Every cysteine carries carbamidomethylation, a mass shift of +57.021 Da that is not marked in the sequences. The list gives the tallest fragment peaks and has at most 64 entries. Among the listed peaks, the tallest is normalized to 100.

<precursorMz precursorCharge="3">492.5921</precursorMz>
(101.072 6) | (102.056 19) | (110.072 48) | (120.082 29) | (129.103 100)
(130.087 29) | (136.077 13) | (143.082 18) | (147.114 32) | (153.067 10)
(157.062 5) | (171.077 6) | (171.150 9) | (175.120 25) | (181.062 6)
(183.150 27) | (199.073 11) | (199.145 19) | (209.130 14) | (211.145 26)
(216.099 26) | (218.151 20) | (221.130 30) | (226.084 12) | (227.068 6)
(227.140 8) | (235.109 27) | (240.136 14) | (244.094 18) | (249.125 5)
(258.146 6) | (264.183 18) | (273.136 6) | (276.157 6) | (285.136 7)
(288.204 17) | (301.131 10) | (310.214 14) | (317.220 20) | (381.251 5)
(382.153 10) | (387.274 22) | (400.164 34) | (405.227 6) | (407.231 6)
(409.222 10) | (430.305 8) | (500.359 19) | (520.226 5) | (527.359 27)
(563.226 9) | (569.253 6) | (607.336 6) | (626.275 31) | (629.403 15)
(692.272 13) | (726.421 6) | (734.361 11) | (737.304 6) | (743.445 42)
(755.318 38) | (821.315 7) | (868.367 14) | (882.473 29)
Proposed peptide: DFHYEEKPIVAK - secure
Modified residues: none
Formula: C69H102N16O20
Theoretical neutral mass: 1474.7456 Da
Precursor error: +6.0 ppm
Matched intensity: 45%
Cleavages seen: 10 of 11
Residues whose order the peaks leave open: D1-F2
Explained peaks:
Imm-E	102.056
Imm-H	110.072
Imm-F	120.082
y1-H2O	129.103
y1-NH3	130.087
Imm-Y	136.077
y1	147.114
y2	218.151
a2	235.109
y5^2	264.183
internal PIV	310.214
y3	317.220
internal PIVA	381.251
b3-H2O	382.153
b3	400.164
y10^3	405.227
y4	430.305
y5	527.359
b4	563.226
y10^2	607.336
b5	692.272
b6	821.315

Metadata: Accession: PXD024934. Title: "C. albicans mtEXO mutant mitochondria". Sample source (organism): Candida albicans. Isolated mitochondria; filter-aided sample preparation with trypsin digestion on 30 kDa spin filters; LC-MS/MS on an LTQ Orbitrap Elite. Sample conditions: material: isolated mitochondria; extract: FASP trypsin digest. Protease used: trypsin. Instrument: LTQ Orbitrap Elite, HCD.